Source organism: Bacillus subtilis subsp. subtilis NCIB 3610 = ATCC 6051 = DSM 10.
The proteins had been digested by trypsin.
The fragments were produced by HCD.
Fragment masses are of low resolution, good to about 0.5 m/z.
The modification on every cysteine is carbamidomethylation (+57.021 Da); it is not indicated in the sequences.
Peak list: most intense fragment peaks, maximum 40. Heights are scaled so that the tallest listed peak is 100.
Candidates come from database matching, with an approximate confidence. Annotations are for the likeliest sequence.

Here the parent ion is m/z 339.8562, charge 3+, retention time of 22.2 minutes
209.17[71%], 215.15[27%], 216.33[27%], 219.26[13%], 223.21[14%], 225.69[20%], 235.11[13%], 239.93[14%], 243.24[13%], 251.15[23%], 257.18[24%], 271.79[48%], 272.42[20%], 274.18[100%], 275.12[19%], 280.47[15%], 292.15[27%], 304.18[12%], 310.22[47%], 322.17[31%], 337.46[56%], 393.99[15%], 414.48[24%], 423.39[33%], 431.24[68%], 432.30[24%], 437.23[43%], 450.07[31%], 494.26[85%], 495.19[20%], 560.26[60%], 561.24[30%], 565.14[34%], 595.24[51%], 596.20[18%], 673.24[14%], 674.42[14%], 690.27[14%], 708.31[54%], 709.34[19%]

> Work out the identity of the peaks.
y3^2	219.26
y2-17	257.18
y2	274.18
b3-18	292.15
b3	310.22
y7^2	423.39
y3	437.23
y4	494.26
y4 M+1	495.19
y5	595.24
y5 M+1	596.20
y6	708.31
y6 M+1	709.34

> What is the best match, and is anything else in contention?
TAHLTGYVR (0.99)

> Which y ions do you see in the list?
y2, y3, y4, y5, y6 and y7.

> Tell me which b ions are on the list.
b3.

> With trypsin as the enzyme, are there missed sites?
No.